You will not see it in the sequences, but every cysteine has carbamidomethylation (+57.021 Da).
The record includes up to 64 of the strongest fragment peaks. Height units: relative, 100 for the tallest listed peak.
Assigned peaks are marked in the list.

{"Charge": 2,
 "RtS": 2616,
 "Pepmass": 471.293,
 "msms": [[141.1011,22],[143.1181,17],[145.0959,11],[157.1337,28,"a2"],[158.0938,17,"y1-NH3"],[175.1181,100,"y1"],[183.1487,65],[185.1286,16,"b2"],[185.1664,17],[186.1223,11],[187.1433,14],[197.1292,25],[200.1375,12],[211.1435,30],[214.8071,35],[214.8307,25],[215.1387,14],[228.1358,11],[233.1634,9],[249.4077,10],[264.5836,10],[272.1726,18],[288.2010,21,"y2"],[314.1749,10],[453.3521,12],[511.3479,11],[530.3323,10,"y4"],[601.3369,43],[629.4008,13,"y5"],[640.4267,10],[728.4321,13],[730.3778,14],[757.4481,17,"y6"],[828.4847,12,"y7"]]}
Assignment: IAQVIEIR [0.99]
Matched intensity: 33%
Bond coverage: 6 of 7
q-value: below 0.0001
Observed mass: 940.571 Da
Order not shown by the fragments: I5-E6

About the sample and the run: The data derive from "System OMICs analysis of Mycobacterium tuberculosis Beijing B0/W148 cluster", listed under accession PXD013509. Source organism: Mycobacterium tuberculosis. Conditions of this sample: material: cells; medium: Middlebrook 7H9 with OADC; extract: whole-cell lysate, in-gel trypsin digest. Protease for the digest: trypsin. Run on Q Exactive.